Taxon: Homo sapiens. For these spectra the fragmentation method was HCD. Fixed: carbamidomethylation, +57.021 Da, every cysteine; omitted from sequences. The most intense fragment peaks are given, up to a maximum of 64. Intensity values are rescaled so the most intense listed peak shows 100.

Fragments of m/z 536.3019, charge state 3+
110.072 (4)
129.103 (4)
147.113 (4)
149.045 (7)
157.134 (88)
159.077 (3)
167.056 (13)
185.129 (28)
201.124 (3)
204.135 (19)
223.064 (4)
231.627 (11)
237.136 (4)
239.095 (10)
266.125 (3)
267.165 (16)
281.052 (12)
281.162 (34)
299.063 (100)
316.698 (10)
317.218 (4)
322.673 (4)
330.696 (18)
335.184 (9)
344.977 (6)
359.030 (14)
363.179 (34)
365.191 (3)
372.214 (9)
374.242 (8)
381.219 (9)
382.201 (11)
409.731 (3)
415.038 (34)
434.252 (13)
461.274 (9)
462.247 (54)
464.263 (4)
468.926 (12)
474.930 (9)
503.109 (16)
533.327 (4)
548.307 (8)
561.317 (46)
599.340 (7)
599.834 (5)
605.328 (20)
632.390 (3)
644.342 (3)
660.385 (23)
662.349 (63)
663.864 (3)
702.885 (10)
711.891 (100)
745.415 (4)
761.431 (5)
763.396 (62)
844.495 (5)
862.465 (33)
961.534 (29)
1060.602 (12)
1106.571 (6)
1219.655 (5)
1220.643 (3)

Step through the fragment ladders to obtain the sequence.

Precursor record: m/z 536.3019 | charge 3+ | neutral mass 1605.884 Da.

y series | from C-terminus | start H2O + H+ (19.018):
y1 147.113: +128.095 = K
y2 204.135: +57.022 = G
y3 317.218: +113.083 = L/I
y4 374.242: +57.024 = G
y5 461.274: +87.032 = S
y6 548.307: +87.033 = S
y7 605.328: +57.021 = G
y8 662.349: +57.021 = G
y9 763.396: +101.047 = T
y10 862.465: +99.069 = V
y11 961.534: +99.069 = V
y12 1060.602: +99.068 = V
The last y ion falls 546.29 short of MH+, which corresponds to a gap of unknown composition

Together the steps give {546.29}VVVTGGSSGLGK, with each open stretch written as its mass. Leu and Ile weigh the same, so both are written L.

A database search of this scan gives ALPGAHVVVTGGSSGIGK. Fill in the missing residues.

546.29 = ALPGAH (calculated 546.291)
Its calculated mass is 1605.884 Da, and the precursor gives 1605.884.

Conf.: 99%
Fragment assignments: 147.11 = y1 +K, 204.14 = y2 +G, 317.22 = y3 +I, 374.24 = y4 +G, 461.27 = y5 +S, 548.31 = y6 +S, 605.33 = y7 +G, 662.35 = y8 +G, 763.40 = y9 +T, 382.20 = y9++, 862.47 = y10 +V, 961.53 = y11 +V, 1060.60 = y12 +V, 599.34 = y13++ +H, 711.89 = y16++ +PGA, 474.93 = y16+++, 185.13 = b2 +AL, 129.10 = y1-H2O, 644.34 = y8-H2O, 322.67 = y8-H2O++, 702.89 = y16-H2O++, 157.13 = a2, 159.08 = internal TG, 201.12 = internal VT, 237.14 = internal HV, 266.13 = internal GAH, 363.18 = internal PGAH, 365.19 = internal GAHV, 462.25 = internal PGAHV, 561.32 = internal PGAHVV, 110.07 = imm(H)